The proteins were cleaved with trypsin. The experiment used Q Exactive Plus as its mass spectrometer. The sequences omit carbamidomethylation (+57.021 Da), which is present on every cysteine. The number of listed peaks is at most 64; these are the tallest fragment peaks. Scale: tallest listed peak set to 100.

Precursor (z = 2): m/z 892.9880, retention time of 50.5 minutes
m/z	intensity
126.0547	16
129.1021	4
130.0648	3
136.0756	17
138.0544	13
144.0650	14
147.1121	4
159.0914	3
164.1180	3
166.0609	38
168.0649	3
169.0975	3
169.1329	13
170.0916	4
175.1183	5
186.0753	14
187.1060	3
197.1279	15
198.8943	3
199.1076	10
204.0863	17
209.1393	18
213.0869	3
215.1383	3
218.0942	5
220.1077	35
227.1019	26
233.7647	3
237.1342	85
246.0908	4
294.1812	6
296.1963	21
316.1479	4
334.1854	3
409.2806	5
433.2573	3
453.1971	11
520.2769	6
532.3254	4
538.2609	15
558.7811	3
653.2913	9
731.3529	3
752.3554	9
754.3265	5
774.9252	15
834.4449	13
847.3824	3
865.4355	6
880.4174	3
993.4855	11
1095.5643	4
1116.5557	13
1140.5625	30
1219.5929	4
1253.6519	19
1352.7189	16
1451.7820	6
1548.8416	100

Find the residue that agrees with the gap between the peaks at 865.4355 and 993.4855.
Difference 128.0500, in line with glutamine (Q) (residue mass 128.0586).

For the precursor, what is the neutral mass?
Taking the proton mass 1.00728 off the m/z and then multiplying by 2 gives 1783.961 Da.

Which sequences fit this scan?
VHPVVLFQIVDAYER - almost certain, 99%

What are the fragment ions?
136.0756 (Imm-Y), 169.1329 (PV-CO internal), 175.1183 (y1+), 197.1279 (PV internal), 209.1393 (a2+), 237.1342 (b2+), 296.1963 (PVV internal), 334.1854 (b3+), 409.2806 (PVVL internal), 433.2573 (b4+), 532.3254 (b5+), 538.2609 (y4+), 653.2913 (y5+), 752.3554 (y6+), 774.9252 (y13++), 834.4449 (y14-H2O++), 865.4355 (y7+), 993.4855 (y8+), 1140.5625 (y9+), 1253.6519 (y10+), 1352.7189 (y11+), 1451.7820 (y12+), 1548.8416 (y13+)

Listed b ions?
b2, b3, b4 and b5.

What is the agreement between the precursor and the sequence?
The calculated m/z comes out at 892.9883, for an error of -0.4 ppm.

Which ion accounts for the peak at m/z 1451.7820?
m/z 1451.7820 is y12+: the last 12 residues (VVLFQIVDAYER), charge 1+.